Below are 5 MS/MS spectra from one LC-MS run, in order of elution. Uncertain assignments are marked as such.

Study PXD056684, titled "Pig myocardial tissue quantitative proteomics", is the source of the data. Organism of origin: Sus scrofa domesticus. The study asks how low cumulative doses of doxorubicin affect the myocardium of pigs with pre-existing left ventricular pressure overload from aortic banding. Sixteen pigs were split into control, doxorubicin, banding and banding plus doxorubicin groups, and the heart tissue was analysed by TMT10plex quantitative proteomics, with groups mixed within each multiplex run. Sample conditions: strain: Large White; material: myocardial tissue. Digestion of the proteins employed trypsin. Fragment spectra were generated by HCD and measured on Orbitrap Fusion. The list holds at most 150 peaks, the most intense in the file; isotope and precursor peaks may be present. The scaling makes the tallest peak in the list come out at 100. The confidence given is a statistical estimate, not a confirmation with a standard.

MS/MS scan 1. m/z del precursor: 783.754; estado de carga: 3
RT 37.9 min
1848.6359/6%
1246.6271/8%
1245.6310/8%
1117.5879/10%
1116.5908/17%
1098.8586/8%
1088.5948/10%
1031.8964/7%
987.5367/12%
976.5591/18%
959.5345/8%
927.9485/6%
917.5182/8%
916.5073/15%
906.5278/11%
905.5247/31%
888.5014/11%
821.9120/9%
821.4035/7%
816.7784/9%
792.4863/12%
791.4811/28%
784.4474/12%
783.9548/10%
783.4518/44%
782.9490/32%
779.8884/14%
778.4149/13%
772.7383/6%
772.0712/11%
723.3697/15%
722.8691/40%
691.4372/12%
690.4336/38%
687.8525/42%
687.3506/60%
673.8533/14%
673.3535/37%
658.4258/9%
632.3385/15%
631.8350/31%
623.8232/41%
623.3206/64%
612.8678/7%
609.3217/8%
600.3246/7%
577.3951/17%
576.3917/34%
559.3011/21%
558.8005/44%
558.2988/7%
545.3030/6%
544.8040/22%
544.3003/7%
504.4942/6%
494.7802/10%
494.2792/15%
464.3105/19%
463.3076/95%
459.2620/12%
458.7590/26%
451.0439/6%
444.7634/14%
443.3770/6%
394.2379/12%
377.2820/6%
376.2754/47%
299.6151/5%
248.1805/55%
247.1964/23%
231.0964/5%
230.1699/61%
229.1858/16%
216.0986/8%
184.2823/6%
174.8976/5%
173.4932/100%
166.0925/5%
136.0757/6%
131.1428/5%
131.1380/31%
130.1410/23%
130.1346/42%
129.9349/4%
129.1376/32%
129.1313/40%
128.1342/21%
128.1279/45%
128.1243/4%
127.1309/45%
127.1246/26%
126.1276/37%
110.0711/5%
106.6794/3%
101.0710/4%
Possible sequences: {"(ac)-MK(tmt)ITATDADEPNTLNSK(tmt)": 0.55}
Peak identities:
y1 376.2754
y2 463.3076
y4 690.4336
y5 791.4811
y6 905.5247
y16(2+) 1088.5948
b11(2+) 722.8691
b12(2+) 779.8884
y6-NH3 888.5014
b13-H2O(2+) 821.4035
tag ion 230.1699
reporter ion 126.1276
reporter ion 127.1246
reporter ion 127.1309
reporter ion 128.1243
reporter ion 128.1279
reporter ion 128.1342
reporter ion 129.1313
reporter ion 129.1376
reporter ion 130.1346
reporter ion 130.1410
reporter ion 131.1380
reporter ion 131.1428
y1 M+1 377.2820
y2 M+1 464.3105
y4 M+1 691.4372
b11(2+) M+1 723.3697
y5 M+1 792.4863
b13-H2O(2+) M+1 821.9120
y6 M+1 906.5278

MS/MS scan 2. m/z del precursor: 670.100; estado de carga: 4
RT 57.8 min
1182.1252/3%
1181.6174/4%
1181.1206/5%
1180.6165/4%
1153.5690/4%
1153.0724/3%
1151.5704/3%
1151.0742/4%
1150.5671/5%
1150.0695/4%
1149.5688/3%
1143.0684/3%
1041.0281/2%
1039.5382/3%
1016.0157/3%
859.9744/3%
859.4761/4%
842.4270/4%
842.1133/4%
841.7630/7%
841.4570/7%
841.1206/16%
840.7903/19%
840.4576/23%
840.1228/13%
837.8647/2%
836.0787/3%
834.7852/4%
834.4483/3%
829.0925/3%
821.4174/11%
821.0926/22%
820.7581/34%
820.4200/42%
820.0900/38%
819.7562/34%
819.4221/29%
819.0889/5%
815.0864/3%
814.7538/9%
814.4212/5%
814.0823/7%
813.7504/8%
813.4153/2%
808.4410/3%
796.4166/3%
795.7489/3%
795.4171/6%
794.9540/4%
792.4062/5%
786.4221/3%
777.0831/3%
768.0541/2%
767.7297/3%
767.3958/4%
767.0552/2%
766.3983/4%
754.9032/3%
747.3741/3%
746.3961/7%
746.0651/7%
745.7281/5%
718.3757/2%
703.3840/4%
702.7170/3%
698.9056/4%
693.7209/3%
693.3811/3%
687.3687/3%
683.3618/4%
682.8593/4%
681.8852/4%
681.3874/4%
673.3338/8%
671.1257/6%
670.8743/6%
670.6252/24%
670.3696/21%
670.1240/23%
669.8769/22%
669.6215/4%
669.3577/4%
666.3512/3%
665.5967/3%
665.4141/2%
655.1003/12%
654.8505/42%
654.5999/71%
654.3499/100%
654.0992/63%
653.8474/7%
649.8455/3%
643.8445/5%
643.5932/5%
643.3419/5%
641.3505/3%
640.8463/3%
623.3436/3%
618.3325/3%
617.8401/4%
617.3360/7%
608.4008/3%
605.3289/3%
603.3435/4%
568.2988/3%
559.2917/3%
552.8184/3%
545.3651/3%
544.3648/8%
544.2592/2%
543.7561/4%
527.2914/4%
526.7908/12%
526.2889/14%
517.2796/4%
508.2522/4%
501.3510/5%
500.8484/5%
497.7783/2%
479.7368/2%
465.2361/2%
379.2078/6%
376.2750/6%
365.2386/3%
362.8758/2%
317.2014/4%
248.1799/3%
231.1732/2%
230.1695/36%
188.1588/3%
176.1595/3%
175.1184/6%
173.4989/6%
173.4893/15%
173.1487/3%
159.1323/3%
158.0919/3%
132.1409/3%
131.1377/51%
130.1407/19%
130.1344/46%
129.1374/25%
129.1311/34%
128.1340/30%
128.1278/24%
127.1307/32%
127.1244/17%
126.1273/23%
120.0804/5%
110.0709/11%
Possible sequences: {"(tmt)-SAETEK(tmt)EMATM(ox)K(tmt)EEFGR": 0.85}
Theoretical neutral mass: 2676.3707 Da; Intensity explained: 46%; Order not fixed by the main ion series: A2-E3, T4-E5, T10-M11, K12-E13, F15-G16
Peak identities:
y1 175.1184
y3 379.2078
y4 508.2522
y6(2+) 497.7783
b1 317.2014
b3 517.2796
b5 747.3741
b6(2+) 552.8184
b7(2+) 617.3360
b8(2+) 682.8593
b9(2+) 718.3757
b11(2+) 842.4270
b14(3+) 767.0552
y1-NH3 158.0919
precursor-CH4SO(4+) 654.0992
precursor-H2O(4+) 665.5967
immonium F 120.0804
tag ion 230.1695
reporter ion 126.1273
reporter ion 127.1244
reporter ion 127.1307
reporter ion 128.1278
reporter ion 128.1340
reporter ion 129.1311
reporter ion 129.1374
reporter ion 130.1344
reporter ion 130.1407
reporter ion 131.1377
reporter ion M+1 132.1409
tag ion M+1 231.1732
b7(2+) M+1 617.8401
precursor-CH4SO(4+) M+1 654.3499
precursor-CH4SO(4+) M+2 654.5999
precursor-CH4SO(4+) M+3 654.8505
b8(2+) M+1 683.3618
b14(3+) M+1 767.3958
b14(3+) M+2 767.7297

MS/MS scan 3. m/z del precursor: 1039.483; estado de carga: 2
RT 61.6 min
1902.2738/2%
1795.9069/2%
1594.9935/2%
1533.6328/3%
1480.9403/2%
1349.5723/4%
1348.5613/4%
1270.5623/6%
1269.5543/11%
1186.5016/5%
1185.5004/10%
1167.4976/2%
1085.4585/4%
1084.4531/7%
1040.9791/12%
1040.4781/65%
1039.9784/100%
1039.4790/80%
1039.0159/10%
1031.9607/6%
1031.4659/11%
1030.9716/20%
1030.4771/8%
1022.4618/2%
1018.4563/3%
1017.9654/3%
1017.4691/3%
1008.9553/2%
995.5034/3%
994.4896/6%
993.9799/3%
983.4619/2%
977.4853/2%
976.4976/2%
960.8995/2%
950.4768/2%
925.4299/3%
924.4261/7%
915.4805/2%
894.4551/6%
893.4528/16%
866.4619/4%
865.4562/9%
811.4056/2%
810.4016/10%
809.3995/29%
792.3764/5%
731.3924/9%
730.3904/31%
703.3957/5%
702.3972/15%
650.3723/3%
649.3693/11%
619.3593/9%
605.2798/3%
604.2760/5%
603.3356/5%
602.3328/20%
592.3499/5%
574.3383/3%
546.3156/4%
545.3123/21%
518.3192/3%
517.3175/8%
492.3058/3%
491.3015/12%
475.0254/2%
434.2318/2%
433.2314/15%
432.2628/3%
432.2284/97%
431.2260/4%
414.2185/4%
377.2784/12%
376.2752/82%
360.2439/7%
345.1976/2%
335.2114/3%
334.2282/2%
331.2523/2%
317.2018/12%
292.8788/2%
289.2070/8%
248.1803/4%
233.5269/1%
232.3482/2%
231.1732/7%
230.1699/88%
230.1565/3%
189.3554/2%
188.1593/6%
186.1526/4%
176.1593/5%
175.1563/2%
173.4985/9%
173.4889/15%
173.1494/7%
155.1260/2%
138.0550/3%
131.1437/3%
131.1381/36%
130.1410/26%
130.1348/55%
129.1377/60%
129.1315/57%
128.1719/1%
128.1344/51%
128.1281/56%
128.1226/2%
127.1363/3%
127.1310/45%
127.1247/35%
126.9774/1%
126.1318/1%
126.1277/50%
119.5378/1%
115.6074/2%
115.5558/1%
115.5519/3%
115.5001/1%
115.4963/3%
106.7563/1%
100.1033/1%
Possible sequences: {"(tmt)-SDIGQYTC(cam)DC(cam)GTDK(tmt)": 0.99}
Theoretical neutral mass: 2076.9498 Da; Intensity explained: 89%; Order not fixed by the main ion series: none
Peak identities:
y1 376.2752
y2 491.3015
y3 592.3499
y4 649.3693
y5 809.3995
y6 924.4261
y7 1084.4531
y8 1185.5004
y9 1348.5613
y11 1533.6328
b1 317.2018
b2 432.2284
b3 545.3123
b4 602.3328
b5 730.3904
b6 893.4528
b7 994.4896
b9 1269.5543
y3-H2O 574.3383
y5-NH3 792.3764
y8-H2O 1167.4976
b2-H2O 414.2185
b7-H2O 976.4976
b7-NH3 977.4853
a1 289.2070
a3 517.3175
a5 702.3972
a6 865.4562
precursor-H2O(2+) 1030.4771
precursor-NH3(2+) 1030.9716
precursor(2+) 1039.4790
tag ion 230.1699
reporter ion 126.1277
reporter ion 126.1318
reporter ion 127.1247
reporter ion 127.1310
reporter ion 127.1363
reporter ion 128.1226
reporter ion 128.1281
reporter ion 128.1344
reporter ion 129.1315
reporter ion 129.1377
reporter ion 130.1348
reporter ion 130.1410
reporter ion 131.1381
reporter ion 131.1437
tag ion M+1 231.1732
y1 M+1 377.2784
b2 M+1 433.2314
b2 M+2 434.2318
y2 M+1 492.3058
a3 M+1 518.3192
b3 M+1 546.3156
b4 M+1 603.3356
y4 M+1 650.3723
a5 M+1 703.3957
b5 M+1 731.3924
y5 M+1 810.4016
y5 M+2 811.4056
a6 M+1 866.4619
b6 M+1 894.4551
y6 M+1 925.4299
precursor-NH3(2+) M+1 1031.4659
precursor-NH3(2+) M+2 1031.9607
precursor(2+) M+1 1039.9784
precursor(2+) M+2 1040.4781
precursor(2+) M+3 1040.9791
y7 M+1 1085.4585
y8 M+1 1186.5016
b9 M+1 1270.5623
y9 M+1 1349.5723

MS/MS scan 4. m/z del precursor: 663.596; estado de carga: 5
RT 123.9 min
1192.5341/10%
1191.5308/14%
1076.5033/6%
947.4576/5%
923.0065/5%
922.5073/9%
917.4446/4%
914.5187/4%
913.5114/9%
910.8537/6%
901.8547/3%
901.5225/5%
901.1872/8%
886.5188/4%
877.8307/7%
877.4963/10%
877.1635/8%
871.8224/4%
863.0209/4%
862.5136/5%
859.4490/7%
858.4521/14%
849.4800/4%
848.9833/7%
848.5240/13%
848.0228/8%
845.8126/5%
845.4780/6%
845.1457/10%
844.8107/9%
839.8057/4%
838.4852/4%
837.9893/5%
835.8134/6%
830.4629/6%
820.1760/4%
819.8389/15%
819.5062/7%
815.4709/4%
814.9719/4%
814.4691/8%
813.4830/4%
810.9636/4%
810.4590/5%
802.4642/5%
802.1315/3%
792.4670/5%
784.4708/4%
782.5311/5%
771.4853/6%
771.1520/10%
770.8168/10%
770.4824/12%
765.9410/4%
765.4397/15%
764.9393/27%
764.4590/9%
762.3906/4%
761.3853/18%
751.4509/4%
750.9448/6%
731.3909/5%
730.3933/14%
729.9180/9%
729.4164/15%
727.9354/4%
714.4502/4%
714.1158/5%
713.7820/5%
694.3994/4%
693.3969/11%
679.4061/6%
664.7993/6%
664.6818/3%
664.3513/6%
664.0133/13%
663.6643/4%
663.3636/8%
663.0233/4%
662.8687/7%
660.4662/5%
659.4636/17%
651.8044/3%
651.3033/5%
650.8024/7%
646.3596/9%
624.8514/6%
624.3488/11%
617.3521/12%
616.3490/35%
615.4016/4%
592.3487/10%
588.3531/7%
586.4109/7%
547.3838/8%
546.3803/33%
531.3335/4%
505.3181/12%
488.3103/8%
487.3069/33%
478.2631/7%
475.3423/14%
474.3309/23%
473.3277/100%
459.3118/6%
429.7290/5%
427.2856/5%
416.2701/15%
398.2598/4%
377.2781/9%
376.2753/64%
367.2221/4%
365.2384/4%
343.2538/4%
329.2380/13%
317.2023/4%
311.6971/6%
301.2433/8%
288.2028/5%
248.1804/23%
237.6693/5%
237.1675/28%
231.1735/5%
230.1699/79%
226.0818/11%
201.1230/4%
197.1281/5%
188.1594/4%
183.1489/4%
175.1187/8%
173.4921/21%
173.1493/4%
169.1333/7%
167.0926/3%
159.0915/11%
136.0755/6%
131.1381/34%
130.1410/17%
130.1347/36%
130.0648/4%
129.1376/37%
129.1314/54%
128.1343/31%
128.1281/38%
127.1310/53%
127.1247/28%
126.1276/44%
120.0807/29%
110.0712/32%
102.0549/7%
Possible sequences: {"(tmt)-VSAENQFGISK(tmt)PLK(tmt)SEEPVIPK(tmt)": 0.99}
Theoretical neutral mass: 3312.9469 Da; Intensity explained: 62%; Order not fixed by the main ion series: G8-I9, S10-K11, P12-E17
Peak identities:
y1 376.2753
y2 473.3277
y2(2+) 237.1675
y3 586.4109
y5 782.5311
y11(2+) 848.0228
y13(3+) 713.7820
y15(3+) 770.4824
y16(3+) 819.5062
b1 329.2380
b2 416.2701
b3 487.3069
b4 616.3490
b5 730.3933
b6 858.4521
b11(2+) 810.4590
b17(3+) 844.8107
b18(3+) 877.1635
b2-H2O 398.2598
a1 301.2433
a3 459.3118
a4 588.3531
GISK(tmt) internal 615.4016
PLK(tmt)SE internal 784.4708
PLK(tmt)SEE internal 913.5114
immonium E 102.0549
immonium F 120.0807
tag ion 230.1699
reporter ion 126.1276
reporter ion 127.1247
reporter ion 127.1310
reporter ion 128.1281
reporter ion 128.1343
reporter ion 129.1314
reporter ion 129.1376
reporter ion 130.1347
reporter ion 130.1410
reporter ion 131.1381
tag ion M+1 231.1735
y2(2+) M+1 237.6693
y1 M+1 377.2781
y2 M+1 474.3309
b3 M+1 488.3103
b4 M+1 617.3521
y13(3+) M+1 714.1158
y13(3+) M+2 714.4502
b5 M+1 731.3909
y15(3+) M+1 770.8168
y15(3+) M+2 771.1520
y15(3+) M+3 771.4853
b11(2+) M+1 810.9636
y16(3+) M+1 819.8389
y16(3+) M+2 820.1760
b17(3+) M+1 845.1457
b17(3+) M+2 845.4780
b17(3+) M+3 845.8126
y11(2+) M+1 848.5240
b6 M+1 859.4490
b18(3+) M+1 877.4963
b18(3+) M+2 877.8307
PLK(tmt)SEE internal M+1 914.5187

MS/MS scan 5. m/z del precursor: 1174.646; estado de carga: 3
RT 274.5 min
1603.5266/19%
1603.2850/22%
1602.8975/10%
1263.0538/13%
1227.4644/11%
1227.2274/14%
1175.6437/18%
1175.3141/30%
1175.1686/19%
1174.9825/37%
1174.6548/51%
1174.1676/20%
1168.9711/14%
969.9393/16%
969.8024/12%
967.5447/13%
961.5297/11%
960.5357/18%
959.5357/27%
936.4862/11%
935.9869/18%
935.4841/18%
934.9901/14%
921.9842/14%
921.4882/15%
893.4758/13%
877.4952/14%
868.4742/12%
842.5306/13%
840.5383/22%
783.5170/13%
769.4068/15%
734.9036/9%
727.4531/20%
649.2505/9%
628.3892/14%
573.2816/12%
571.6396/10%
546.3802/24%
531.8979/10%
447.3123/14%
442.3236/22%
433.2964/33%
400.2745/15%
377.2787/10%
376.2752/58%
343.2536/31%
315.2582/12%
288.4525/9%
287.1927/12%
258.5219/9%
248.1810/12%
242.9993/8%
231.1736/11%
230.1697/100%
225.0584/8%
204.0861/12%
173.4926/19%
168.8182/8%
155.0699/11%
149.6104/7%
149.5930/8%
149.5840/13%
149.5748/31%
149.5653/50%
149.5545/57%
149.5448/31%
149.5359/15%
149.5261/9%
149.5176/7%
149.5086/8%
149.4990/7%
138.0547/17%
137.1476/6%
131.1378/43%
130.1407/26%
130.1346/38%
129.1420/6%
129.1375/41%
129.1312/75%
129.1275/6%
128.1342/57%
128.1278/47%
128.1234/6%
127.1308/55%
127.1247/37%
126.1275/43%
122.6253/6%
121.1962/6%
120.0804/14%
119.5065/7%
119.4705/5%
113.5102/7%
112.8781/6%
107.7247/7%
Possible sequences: {"(tmt)-GLVEVIIQNLTEDDK(tmt)GSYTAQLQDGK(tmt)": 0.90}
Theoretical neutral mass: 3520.9233 Da; Intensity explained: 50%; Order not fixed by the main ion series: V3-E4, I7-D14, K15-D24
Peak identities:
y1 376.2752
y2 433.2964
y12(2+) 877.4952
b1 287.1927
b2 400.2745
b4 628.3892
b5 727.4531
b6 840.5383
precursor-NH3(3+) 1168.9711
precursor(3+) 1174.6548
tag ion 230.1697
reporter ion 126.1275
reporter ion 127.1247
reporter ion 127.1308
reporter ion 128.1234
reporter ion 128.1278
reporter ion 128.1342
reporter ion 129.1275
reporter ion 129.1312
reporter ion 129.1375
reporter ion 129.1420
reporter ion 130.1346
reporter ion 130.1407
reporter ion 131.1378
tag ion M+1 231.1736
y1 M+1 377.2787
precursor(3+) M+1 1174.9825
precursor(3+) M+2 1175.3141
precursor(3+) M+3 1175.6437